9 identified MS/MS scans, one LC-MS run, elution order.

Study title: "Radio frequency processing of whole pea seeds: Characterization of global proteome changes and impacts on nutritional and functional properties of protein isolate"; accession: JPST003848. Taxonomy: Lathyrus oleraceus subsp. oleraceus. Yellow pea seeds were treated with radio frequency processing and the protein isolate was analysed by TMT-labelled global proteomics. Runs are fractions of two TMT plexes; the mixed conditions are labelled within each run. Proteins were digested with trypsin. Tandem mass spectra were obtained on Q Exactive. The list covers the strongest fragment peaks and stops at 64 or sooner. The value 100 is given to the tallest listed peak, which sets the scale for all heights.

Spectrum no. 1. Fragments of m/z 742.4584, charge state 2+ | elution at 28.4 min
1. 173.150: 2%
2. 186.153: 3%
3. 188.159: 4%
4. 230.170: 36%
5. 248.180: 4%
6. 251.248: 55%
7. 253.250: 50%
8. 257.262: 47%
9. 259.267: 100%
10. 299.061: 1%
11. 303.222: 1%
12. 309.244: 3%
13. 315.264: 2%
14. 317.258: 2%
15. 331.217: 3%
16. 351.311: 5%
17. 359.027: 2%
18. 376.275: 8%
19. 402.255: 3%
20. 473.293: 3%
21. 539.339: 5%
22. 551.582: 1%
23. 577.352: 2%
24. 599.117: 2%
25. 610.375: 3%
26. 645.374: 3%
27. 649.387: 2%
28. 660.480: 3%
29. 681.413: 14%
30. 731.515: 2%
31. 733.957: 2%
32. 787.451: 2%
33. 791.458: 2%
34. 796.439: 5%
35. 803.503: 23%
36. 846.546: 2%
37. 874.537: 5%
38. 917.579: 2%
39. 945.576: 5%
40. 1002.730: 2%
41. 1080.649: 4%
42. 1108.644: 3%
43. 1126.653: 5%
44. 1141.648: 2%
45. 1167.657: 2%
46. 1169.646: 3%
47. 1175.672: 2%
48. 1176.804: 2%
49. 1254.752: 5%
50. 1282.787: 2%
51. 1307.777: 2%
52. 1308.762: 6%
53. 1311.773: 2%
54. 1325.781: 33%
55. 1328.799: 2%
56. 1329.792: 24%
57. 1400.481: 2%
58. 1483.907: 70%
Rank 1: [TMT6plex]-TK[TMT6plex]DAAYK[TMT6plex]
ID confidence: 0.90
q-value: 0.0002; Protein: Uncharacterized protein (KIW84_040763, A0A9D5AKI1); Residues the ladder does not order: none
Fragment assignments:
230.170 whole tag
303.222 a1
331.217 b1
376.275 y1
473.293 b5^2
539.339 y2
577.352 y6^2
610.375 y3
660.480 a2
681.413 y4
796.439 y5
803.503 b3
846.546 a4
874.537 b4
917.579 a5
945.576 b5
1080.649 a6
1108.644 b6
1483.907 p

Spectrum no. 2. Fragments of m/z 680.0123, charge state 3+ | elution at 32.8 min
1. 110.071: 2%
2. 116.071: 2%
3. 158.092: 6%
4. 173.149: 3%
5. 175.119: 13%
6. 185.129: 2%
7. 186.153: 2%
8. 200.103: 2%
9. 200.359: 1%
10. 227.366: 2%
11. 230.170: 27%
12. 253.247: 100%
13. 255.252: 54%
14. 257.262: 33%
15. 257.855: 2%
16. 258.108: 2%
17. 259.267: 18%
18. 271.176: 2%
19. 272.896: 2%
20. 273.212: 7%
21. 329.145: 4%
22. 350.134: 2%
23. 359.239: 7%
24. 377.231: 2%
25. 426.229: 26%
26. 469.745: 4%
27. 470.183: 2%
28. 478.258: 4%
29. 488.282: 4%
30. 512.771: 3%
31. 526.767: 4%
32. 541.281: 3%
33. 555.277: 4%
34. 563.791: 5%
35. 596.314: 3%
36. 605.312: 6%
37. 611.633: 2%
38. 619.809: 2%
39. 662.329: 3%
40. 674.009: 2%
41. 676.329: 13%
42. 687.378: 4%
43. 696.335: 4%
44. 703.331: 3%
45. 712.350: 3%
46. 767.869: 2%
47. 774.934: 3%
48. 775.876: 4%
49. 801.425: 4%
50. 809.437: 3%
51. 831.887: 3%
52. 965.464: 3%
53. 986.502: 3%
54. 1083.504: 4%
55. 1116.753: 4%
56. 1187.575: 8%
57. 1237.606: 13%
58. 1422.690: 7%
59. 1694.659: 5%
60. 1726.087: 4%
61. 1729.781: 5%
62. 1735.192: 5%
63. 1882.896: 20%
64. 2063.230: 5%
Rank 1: [+229.1629]-C[+45.9877]K[+229.1629]DSNGQNAQEALR
ID confidence: 0.90
Fragment assignments:
158.092 y1-NH3
175.119 y1
230.170 whole tag
271.176 y2-NH3
329.145 internal AQE
359.239 y3
426.229 b3^2
469.745 b4^2
488.282 y4
526.767 b5^2
555.277 b6^2
674.009 p-H2O^3
676.329 b8^2
687.378 y6
703.331 b9-NH3^2
775.876 b10^2
801.425 y7
831.887 b11-NH3^2
986.502 y9
1187.575 y11
1237.606 b7
1422.690 b9

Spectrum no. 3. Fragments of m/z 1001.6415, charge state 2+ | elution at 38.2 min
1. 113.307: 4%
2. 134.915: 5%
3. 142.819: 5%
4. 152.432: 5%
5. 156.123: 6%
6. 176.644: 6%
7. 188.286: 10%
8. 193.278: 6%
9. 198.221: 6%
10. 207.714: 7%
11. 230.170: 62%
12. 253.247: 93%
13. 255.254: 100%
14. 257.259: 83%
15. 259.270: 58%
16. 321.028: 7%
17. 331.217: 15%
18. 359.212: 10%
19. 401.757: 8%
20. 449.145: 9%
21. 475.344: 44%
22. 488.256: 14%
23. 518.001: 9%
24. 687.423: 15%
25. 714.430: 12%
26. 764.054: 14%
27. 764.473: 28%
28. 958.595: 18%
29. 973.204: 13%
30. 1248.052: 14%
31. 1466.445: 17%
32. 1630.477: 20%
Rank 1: [TMT6plex]-EEIK[TMT6plex]K[TMT6plex]PDVK[TMT6plex]
ID confidence: 0.98
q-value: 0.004; Protein: Heat shock protein (KIW84_072960, Q8H1A6); Residues the ladder does not order: I3-K4, P6-D7, V8-K9
Fragment assignments:
230.170 whole tag
331.217 a1
359.212 b1
475.344 y2
488.256 b2
687.423 y4
764.473 b7^2
958.595 b4

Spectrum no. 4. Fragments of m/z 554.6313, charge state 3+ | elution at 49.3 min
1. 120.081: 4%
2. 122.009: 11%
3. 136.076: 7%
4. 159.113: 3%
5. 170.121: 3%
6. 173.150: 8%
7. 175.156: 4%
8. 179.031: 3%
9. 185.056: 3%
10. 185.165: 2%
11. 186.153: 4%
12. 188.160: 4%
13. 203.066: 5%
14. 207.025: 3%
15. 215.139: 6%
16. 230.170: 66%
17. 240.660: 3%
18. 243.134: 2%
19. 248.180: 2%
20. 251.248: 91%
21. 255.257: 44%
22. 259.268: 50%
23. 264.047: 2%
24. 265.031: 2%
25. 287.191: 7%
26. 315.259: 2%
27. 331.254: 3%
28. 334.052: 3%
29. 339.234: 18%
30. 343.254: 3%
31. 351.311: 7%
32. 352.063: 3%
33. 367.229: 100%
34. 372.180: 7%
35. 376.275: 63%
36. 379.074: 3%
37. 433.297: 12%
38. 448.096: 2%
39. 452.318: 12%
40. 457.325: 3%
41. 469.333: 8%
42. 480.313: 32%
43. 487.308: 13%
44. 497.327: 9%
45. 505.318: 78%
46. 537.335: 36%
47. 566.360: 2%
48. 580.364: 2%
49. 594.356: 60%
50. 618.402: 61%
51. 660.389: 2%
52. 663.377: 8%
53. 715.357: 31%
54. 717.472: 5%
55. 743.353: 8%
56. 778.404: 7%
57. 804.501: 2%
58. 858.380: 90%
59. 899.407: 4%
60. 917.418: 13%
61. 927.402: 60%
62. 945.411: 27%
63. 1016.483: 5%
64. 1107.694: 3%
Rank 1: [+229.1629]-HIGGC[+45.9877]DSVLEK[+229.1629]
ID confidence: 0.90
Protein: Glutaredoxin (KIW84_053388, A0A9D5AG68)
Fragment assignments:
179.031 internal GC[+45.9877]-CO
185.056 internal DS-H2O
203.066 internal DS
207.025 internal GC[+45.9877]
215.139 internal LE-CO
230.170 whole tag
240.660 b2^2
243.134 internal LE
264.047 internal GGC[+45.9877]
265.031 internal C[+45.9877]D
334.052 internal C[+45.9877]DS-H2O
339.234 a1
352.063 internal C[+45.9877]DS
367.229 b1
372.180 b5^2
376.275 y1
379.074 internal GGC[+45.9877]D
452.318 a2
480.313 b2
487.308 y2-H2O
505.318 y2
537.335 b3
566.360 a4
594.356 b4
618.402 y3
715.357 a5
717.472 y4
743.353 b5
804.501 y5
858.380 b6
917.418 a7
927.402 b7-H2O
945.411 b7

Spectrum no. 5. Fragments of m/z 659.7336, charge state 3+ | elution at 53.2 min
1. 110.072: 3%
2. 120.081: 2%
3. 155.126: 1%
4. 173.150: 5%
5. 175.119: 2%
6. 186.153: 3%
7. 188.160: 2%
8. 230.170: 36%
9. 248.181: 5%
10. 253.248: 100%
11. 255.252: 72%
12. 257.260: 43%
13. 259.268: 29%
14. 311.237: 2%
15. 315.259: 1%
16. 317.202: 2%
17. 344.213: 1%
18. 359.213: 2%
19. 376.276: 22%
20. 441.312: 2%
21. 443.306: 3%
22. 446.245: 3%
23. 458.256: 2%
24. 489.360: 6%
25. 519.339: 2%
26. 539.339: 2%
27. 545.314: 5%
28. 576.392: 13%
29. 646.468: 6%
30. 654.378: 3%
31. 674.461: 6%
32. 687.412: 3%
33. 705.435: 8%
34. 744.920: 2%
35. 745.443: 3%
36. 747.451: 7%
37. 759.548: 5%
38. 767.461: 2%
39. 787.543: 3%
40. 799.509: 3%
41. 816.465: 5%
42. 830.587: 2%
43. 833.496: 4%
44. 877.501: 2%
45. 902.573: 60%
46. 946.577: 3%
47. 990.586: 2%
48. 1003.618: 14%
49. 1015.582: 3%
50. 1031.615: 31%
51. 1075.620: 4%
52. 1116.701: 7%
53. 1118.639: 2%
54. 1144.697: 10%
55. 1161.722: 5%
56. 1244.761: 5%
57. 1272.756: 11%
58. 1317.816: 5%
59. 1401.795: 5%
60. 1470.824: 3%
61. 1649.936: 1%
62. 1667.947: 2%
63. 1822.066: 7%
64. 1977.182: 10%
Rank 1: [TMT6plex]-SK[TMT6plex]IDELQESLK[TMT6plex]
ID confidence: 0.99
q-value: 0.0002; Protein: Uncharacterized protein (KIW84_074098, A0A9D4VSV0); Residues the ladder does not order: none
Fragment assignments:
230.170 whole tag
317.202 b1
344.213 y4-H2O^2
376.276 y1
489.360 y2
576.392 y3
646.468 a2
674.461 b2
705.435 y4
744.920 b9^2
759.548 a3
787.543 b3
816.465 y5-NH3
833.496 y5
902.573 b4
946.577 y6
1003.618 a5
1031.615 b5
1075.620 y7
1116.701 a6
1144.697 b6
1244.761 a7
1272.756 b7
1401.795 b8
1470.824 b9-H2O
1977.182 p

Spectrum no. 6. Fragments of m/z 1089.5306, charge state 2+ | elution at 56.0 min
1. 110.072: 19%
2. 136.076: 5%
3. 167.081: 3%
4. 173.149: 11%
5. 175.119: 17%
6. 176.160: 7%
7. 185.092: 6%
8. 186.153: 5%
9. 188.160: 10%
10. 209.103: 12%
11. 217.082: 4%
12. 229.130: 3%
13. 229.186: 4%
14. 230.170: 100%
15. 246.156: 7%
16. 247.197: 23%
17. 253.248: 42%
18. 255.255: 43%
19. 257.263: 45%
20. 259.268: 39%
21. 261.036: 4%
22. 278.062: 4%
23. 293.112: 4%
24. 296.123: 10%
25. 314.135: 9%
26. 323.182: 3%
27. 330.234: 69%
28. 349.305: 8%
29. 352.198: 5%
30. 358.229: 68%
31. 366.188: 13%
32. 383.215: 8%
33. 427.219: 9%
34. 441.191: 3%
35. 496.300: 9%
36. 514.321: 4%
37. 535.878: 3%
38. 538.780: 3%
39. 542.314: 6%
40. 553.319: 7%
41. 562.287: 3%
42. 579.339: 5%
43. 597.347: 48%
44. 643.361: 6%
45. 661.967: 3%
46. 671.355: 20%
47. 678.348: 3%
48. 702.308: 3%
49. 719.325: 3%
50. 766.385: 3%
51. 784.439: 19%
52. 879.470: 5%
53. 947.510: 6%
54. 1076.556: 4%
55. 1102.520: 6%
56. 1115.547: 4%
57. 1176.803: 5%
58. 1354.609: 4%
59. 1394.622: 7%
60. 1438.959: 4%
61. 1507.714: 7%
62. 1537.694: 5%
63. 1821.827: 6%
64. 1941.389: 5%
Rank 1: [+229.1629]-QPSELYEC[+45.9877]QLDTIHAR
ID confidence: 0.90
Fragment assignments:
110.072 immonium H
136.076 immonium Y
167.081 internal PS-H2O
175.119 y1
185.092 internal PS
209.103 internal HA
217.082 internal SE
229.130 y2-NH3
230.170 whole tag
246.156 y2
278.062 internal C[+45.9877]Q
293.112 internal YE
296.123 internal PSE-H2O
314.135 internal PSE
330.234 a1
352.198 internal TIH
358.229 b1
366.188 y3-NH3
383.215 y3
427.219 internal PSEL
496.300 y4
514.321 a3
542.314 b3
579.339 y5-H2O
597.347 y5
643.361 a4
671.355 b4
719.325 internal PSELYE
784.439 b5
947.510 b6
1076.556 b7
1102.520 y9
1394.622 y11
1507.714 y12

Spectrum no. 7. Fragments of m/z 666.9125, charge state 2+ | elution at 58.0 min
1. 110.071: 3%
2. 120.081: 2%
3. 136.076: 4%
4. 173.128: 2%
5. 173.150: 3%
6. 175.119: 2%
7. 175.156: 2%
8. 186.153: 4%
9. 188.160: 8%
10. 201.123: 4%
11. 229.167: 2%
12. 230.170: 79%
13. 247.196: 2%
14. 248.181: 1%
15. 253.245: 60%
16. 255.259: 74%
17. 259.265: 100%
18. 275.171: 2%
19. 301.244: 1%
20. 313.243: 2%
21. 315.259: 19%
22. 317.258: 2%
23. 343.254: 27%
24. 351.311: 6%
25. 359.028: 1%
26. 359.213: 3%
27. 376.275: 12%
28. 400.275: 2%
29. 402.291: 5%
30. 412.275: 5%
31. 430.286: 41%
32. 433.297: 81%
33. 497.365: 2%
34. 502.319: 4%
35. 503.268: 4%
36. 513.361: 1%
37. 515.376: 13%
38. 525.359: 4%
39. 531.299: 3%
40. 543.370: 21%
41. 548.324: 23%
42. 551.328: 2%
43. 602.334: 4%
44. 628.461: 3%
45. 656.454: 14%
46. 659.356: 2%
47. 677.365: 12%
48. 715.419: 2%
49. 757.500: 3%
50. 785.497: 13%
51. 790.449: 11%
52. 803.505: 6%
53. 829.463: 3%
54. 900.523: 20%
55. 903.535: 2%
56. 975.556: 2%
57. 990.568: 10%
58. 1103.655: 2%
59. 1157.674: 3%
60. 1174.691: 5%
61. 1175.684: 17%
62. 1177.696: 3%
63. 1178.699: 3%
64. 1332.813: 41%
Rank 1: [TMT6plex]-LSILEDGK[TMT6plex]
ID confidence: 0.99
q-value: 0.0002; Residues the ladder does not order: none
Fragment assignments:
173.128 internal SI-CO
201.123 internal SI
230.170 whole tag
315.259 a1
343.254 b1
376.275 y1
402.291 a2
412.275 b2-H2O
430.286 b2
433.297 y2
515.376 a3
525.359 b3-H2O
531.299 y3-NH3
543.370 b3
548.324 y3
628.461 a4
656.454 b4
659.356 y4-H2O
677.365 y4
757.500 a5
785.497 b5
790.449 y5
900.523 b6
903.535 y6
990.568 y7
1332.813 p

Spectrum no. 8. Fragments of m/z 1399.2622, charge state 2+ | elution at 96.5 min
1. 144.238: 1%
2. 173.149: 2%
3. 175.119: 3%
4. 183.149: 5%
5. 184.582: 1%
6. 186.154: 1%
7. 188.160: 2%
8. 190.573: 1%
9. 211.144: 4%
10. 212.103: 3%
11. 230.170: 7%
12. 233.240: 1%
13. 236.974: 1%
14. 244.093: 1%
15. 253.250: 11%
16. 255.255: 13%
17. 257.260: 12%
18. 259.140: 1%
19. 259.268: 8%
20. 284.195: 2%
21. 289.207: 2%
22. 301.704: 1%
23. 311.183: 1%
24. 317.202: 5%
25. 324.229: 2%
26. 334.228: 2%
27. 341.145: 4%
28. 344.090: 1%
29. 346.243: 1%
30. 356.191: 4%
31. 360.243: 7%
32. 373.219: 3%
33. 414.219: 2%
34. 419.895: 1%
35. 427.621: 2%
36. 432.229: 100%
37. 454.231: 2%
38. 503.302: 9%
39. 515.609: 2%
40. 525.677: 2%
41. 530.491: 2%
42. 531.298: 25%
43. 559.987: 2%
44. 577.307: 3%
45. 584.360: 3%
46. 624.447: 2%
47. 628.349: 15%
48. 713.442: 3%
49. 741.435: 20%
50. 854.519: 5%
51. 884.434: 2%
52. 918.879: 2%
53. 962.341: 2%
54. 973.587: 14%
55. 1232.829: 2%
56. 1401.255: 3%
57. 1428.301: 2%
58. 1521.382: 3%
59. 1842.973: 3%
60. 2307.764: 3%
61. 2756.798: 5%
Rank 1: [TMT6plex]-SDVPIITPNELTEADGLLLGFPTR
ID confidence: 0.90
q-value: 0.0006; Protein: NAD(P)H dehydrogenase (quinone) (KIW84_072770, A0A9D4VPG2); Residues the ladder does not order: P8-D15, G16-L19, G20-F21, P22-T23
Fragment assignments:
175.119 y1
183.149 internal PI-CO
211.144 internal PI
212.103 internal PN
230.170 whole tag
244.093 internal NE
259.140 y2-NH3
284.195 internal GLL
289.207 a1
317.202 b1
324.229 internal PII
341.145 internal PNE
356.191 y3-NH3
373.219 y3
414.219 b2-H2O
432.229 b2
454.231 internal PNEL
503.302 a3
531.298 b3
577.307 y5
628.349 b4
713.442 a5
741.435 b5
854.519 b6
973.587 y9
1842.973 y17

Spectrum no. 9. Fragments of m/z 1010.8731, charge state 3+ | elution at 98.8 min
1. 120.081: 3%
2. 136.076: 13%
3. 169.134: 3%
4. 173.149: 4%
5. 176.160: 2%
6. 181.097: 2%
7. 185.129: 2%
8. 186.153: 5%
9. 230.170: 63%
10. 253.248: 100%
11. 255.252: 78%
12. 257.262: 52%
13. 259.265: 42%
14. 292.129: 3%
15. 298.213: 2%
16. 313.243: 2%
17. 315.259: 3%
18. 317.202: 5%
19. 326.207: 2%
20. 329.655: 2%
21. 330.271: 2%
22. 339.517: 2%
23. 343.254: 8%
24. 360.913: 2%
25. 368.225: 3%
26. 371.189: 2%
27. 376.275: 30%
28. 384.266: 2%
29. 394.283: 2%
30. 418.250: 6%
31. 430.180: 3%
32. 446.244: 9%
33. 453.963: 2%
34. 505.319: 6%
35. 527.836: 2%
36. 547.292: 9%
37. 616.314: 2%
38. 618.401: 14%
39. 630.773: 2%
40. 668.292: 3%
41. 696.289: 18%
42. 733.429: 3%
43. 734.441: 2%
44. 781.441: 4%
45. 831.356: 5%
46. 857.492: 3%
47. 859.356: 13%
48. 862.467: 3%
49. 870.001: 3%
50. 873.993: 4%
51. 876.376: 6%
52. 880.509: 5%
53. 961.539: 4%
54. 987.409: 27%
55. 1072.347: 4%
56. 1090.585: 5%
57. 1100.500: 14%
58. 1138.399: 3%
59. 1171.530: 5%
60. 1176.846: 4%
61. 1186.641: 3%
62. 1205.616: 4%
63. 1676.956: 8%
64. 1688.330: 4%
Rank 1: [+229.1629]-SETC[+45.9877]YQIALAIK[+229.1629]DEVEDLEK[+229.1629]
ID confidence: 0.90
Fragment assignments:
136.076 immonium Y
230.170 whole tag
298.213 internal IAL
317.202 b1
376.275 y1
418.250 a2
446.244 b2
505.319 y2
547.292 b3
618.401 y3
668.292 a4
696.289 b4
733.429 y4
831.356 a5
859.356 b5
862.467 y5
873.993 y11^2
961.539 y6
987.409 b6
1090.585 y7
1100.500 b7
1171.530 b8
1205.616 y8